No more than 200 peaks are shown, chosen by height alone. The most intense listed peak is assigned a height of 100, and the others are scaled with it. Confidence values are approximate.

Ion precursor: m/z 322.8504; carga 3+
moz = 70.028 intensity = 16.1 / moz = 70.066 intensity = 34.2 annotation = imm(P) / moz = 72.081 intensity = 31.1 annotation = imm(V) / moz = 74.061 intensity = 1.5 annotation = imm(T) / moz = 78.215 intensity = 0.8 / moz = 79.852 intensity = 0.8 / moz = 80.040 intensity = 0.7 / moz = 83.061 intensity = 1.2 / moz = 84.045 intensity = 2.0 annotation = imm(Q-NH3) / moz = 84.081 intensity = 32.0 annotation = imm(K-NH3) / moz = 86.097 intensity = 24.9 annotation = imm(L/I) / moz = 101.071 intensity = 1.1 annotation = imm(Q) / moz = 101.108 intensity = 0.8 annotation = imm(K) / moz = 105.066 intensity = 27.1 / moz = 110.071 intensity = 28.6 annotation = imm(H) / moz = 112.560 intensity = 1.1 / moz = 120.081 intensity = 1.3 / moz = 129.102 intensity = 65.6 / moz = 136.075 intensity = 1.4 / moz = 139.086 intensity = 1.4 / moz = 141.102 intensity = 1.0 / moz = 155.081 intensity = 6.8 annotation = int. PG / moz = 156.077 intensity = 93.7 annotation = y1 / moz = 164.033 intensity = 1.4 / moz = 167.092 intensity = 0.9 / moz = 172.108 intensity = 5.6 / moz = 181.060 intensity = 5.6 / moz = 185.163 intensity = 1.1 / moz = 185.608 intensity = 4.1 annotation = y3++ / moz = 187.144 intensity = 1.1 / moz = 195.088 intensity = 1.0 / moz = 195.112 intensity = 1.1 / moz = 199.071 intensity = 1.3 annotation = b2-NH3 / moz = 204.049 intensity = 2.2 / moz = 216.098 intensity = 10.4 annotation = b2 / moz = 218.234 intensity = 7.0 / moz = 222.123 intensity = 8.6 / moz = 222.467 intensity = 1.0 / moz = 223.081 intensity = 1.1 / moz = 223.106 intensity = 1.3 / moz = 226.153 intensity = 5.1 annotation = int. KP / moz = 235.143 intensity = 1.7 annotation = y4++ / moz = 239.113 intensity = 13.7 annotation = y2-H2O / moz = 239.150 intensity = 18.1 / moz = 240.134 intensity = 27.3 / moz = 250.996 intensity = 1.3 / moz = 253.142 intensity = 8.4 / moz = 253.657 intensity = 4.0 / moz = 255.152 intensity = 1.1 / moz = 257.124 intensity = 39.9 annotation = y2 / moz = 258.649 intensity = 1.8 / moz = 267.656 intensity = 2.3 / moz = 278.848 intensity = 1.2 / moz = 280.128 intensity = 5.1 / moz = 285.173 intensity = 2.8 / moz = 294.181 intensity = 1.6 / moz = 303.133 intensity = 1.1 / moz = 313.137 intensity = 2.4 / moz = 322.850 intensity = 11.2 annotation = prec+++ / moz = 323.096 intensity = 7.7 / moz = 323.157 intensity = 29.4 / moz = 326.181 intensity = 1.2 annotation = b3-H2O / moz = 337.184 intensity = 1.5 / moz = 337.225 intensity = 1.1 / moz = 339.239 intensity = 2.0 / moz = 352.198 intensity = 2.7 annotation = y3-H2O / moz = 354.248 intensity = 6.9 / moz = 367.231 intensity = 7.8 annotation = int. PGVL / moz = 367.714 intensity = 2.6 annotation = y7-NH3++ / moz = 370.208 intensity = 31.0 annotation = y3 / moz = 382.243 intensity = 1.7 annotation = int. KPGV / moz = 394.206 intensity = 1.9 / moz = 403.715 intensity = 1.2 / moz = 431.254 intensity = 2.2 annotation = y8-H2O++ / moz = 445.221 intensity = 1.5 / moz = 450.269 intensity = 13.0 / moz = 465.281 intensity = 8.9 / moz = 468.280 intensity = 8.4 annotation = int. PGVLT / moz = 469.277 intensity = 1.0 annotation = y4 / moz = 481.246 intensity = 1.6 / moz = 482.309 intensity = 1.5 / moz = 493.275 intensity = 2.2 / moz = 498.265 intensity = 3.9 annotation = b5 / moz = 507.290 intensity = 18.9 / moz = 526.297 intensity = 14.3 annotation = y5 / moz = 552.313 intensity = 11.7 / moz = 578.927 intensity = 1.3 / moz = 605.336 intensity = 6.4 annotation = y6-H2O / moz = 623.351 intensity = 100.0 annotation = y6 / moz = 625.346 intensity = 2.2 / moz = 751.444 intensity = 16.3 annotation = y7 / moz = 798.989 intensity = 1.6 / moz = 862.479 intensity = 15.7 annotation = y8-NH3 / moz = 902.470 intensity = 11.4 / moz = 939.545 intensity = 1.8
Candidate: SQKPGVLTH
Conf.: almost certain, 99%
Modified residues: none
Share of listed intensity explained: 60%
Bond coverage: 7 of 8
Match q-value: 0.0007
Protein: Protein FAM216A (FAM216A, Q8WUB2)
Residues: 142-150
Organism: Homo sapiens
Precursor neutral mass: 965.529 Da
Order not shown by the fragments: S1-Q2

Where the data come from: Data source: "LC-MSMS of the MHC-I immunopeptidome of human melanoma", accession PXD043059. This sample is of Homo sapiens origin. Sample conditions: extract: MHC class I immunoprecipitated peptides. Digestion protocol: none (no protease). Instrument for these spectra: orbitrap.